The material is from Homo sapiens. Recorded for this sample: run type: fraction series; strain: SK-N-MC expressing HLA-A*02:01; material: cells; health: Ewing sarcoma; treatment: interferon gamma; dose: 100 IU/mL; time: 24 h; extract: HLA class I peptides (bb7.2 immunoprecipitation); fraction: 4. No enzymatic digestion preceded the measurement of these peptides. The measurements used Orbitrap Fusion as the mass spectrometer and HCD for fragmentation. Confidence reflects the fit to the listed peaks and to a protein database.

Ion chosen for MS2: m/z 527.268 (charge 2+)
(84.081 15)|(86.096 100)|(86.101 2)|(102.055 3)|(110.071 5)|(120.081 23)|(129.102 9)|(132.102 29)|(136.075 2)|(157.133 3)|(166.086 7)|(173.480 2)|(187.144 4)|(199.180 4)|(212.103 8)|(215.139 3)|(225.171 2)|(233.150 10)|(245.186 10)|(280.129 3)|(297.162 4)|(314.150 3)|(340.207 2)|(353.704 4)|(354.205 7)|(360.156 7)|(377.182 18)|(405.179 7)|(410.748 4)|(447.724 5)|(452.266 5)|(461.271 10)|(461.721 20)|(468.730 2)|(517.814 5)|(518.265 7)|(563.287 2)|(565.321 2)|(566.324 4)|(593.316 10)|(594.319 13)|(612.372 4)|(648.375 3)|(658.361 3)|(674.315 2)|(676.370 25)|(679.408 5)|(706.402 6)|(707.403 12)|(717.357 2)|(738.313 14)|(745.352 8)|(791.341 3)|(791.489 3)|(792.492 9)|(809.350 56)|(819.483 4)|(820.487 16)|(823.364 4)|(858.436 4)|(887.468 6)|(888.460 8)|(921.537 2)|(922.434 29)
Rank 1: KM(ox)FEGEALL
ID confidence: probable
Modified residues: oxidation on M2 | From protein: Zinc finger protein 69 homolog (ZFP69, Q49AA0) | Protein positions: 37-45 | Species: Homo sapiens | Observed mass: 1052.521 Da
Peak annotations: 132.102 -> y1+, 245.186 -> y2+, 738.313 -> b6+, 809.350 -> b7+, 405.179 -> b7++, 922.434 -> b8+, 461.721 -> b8++, 674.315 -> b6-CH4SO+, 745.352 -> b7-CH4SO+, 791.341 -> b7-H2O+, 858.436 -> b8-CH4SO+, 518.265 -> parent-H2O++, 84.081 -> immonium K-NH3, 86.096 -> immonium L/I, 102.055 -> immonium E, 120.081 -> immonium F